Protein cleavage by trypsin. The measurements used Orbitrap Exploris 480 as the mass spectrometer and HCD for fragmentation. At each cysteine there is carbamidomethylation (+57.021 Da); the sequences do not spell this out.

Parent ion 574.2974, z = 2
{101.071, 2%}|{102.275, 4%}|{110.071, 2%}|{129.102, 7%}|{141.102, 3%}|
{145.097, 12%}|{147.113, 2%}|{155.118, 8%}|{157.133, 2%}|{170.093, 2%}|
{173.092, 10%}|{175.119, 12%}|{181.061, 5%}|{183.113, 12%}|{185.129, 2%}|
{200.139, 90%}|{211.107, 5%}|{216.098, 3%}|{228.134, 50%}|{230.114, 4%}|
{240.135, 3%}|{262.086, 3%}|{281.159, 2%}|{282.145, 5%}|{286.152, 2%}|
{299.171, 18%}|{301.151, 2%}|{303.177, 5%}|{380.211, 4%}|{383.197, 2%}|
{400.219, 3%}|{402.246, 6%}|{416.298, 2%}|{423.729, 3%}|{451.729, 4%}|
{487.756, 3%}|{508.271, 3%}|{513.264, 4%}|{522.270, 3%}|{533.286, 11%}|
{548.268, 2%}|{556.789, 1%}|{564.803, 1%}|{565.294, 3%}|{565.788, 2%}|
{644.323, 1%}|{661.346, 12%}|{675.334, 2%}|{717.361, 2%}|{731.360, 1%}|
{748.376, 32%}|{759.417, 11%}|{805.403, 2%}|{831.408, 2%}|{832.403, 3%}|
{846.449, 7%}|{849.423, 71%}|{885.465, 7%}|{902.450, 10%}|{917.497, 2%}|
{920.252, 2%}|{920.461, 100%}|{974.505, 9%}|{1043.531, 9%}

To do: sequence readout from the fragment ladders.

The precursor's neutral mass is 1146.580 Da, given m/z 574.2974 and charge 2+.

y series | from C-terminus | start H2O + H+ (19.018):
y1 175.119: +156.101 = R
y2 303.177: +128.058 = Q
y3 402.246: +99.069 = V
y4 533.286: +131.040 = M
y5 661.346: +128.060 = Q
y6 748.376: +87.030 = S
y7 849.423: +101.047 = T
y8 920.461: +71.038 = A
Difference between MH+ and the last y ion: 227.13 = a gap (could be A + R, or L/I + N, or Q + V, in either order)

b ladder from the N-terminus, baseline proton = 1.007:
b2 228.134: +227.127 = a gap (could be A + R, or L/I + N, or Q + V, in either order)
b3 299.171: +71.037 = A
b4 400.219: +101.048 = T

So far the sequence reads {227.127}ATSQMVQR, with masses in place of the unread parts.

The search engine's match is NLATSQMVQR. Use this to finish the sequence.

227.127 = NL (calculated 227.127)
Its calculated mass is 1146.582 Da, and the precursor gives 1146.580.

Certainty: 99%
Labelled peaks:
920.461  y8
200.139  a2
849.423  y7
228.134  b2
748.376  y6
299.171  b3
145.097  AT-CO internal
175.119  y1
661.346  y5
533.286  y4
173.092  AT internal
902.450  y8-H2O
402.246  y3
303.177  y2
282.145  b3-NH3
211.107  b2-NH3
451.729  y8-H2O++
508.271  y9-H2O++
565.294  precursor-H2O++
400.219  b4
832.403  y7-NH3
216.098  SQ internal
831.408  y7-H2O
281.159  b3-H2O
101.071  imm Q
565.788  precursor-NH3++
185.129  LA internal
157.133  LA-CO internal
383.197  b4-NH3
286.152  y2-NH3
644.323  y5-NH3